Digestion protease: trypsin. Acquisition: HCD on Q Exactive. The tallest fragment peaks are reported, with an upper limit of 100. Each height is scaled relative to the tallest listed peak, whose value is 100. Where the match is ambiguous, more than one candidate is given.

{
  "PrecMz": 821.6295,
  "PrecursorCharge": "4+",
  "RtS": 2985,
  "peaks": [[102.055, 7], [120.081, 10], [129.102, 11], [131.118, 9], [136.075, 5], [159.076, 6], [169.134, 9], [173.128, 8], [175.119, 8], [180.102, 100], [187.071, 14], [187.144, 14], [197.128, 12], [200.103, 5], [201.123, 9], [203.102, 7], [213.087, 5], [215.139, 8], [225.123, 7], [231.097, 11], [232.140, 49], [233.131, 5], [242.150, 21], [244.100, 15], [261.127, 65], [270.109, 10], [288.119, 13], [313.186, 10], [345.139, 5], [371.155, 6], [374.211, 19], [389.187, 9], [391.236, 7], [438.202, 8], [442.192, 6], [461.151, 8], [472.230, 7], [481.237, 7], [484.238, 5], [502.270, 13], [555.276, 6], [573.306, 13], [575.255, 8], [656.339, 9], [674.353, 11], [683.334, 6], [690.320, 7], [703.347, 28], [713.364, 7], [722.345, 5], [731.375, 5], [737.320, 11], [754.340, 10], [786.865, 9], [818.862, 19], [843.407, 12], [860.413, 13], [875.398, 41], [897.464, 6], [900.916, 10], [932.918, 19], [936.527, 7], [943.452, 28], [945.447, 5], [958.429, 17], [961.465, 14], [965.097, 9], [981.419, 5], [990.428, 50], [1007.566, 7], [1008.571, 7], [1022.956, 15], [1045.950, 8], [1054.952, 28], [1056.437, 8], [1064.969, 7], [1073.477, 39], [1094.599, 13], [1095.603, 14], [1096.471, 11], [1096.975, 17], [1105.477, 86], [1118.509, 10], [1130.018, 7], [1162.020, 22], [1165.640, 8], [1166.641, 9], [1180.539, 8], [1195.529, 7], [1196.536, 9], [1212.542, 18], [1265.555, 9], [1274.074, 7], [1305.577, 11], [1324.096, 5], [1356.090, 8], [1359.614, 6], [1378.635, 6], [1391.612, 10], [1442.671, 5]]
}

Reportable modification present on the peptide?
Yes, this peptide carries oxidation on M2 and oxidation on M19.

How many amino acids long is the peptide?
29 amino acid residues.

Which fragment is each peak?
102.06 imm(E)
159.08 internal TG
175.12 y1
187.07 internal GE
187.14 internal TI-CO
197.13 b2-CH4SO
200.10 internal QA
203.10 internal ET-CO
213.09 internal ET-H2O
215.14 internal TI
231.10 internal ET
232.14 y2
233.13 a2
242.15 internal LQ
261.13 b2
270.11 internal TGE-H2O
288.12 internal TGE
313.19 internal LQA
374.21 b3
389.19 internal M(ox)LQ
438.20 y8(2+)
461.15 internal TEDD
502.27 b4
573.31 b5
575.26 y5
656.34 b6-H2O
674.35 b6
703.35 y6
713.36 b7-H2O
722.35 y13-CH4SO(2+)
731.38 b7
737.32 y19(3+)
754.34 y13(2+)
786.87 y14-CH4SO(2+)
818.86 y14(2+)
860.41 b8
875.40 y8
897.46 b9-CH4SO
900.92 y16-CH4SO(2+)
932.92 y16(2+)
943.45 b9-H2O
961.47 b9
981.42 y17-H2O(2+)
990.43 y9
1022.96 y18-CH4SO(2+)
1045.95 y18-H2O(2+)
1054.95 y18(2+)
1073.48 y19-CH4SO(2+)
1096.47 y19-H2O(2+)
1096.98 y19-NH3(2+)
1105.48 y19(2+)
1118.51 y10
1130.02 y20-CH4SO(2+)
1162.02 y20(2+)
1180.54 y21-CH4SO(2+)
1196.54 b21-NH3(2+)
1212.54 y21(2+)
1265.56 y11
1305.58 y23(2+)
1324.10 y24-CH4SO(2+)
1356.09 y24(2+)
1359.61 y25-CH4SO(2+)
1378.64 y12
1391.61 y25(2+)

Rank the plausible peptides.
IM(ox)LQATGETITEDDIEELM(ox)KDGDKNNDGR
Probability: 99%

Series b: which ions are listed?
b2, b3, b4, b5, b6, b7, b8 and b9.

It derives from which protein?
Troponin C, slow skeletal and cardiac muscles (TNNC1, P63316), residues 119 to 147.